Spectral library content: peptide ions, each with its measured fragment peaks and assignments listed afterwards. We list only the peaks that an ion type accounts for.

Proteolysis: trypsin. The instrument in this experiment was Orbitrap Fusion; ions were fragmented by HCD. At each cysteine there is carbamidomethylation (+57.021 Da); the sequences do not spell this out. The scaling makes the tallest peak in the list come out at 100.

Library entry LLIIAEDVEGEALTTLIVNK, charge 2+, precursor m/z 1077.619
227.175 [100] b2 / 340.259 [57] b3 / 1287.707 [42] y12 / 199.180 [42] a2 / 1158.663 [38] y11
360.223 [35] y3 / 261.155 [30] y2 / 411.296 [25] internal-LIIA / 1702.878 [22] y16 13C / 1630.841 [22] y15
298.212 [20] internal-IIA / 1701.878 [19] y16 / 427.254 [16] internal-IIAE / 473.308 [15] y4 / 1501.798 [15] y14
1386.777 [14] y13 / 687.437 [14] y6 / 316.113 [13] internal-AED / 972.606 [12] y9 / 586.393 [12] y5
429.198 [12] internal-IAED / 344.145 [11] internal-EDV / 185.128 [11] internal-IA / 788.489 [10] y7 / 213.159 [10] internal-IV
201.123 [10] internal-VE-28 / 453.344 [10] b4 / 314.170 [9] internal-IAE / 768.447 [9] b7 / 229.118 [8] internal-VE
524.378 [8] b5
Conf.: near certain, 99%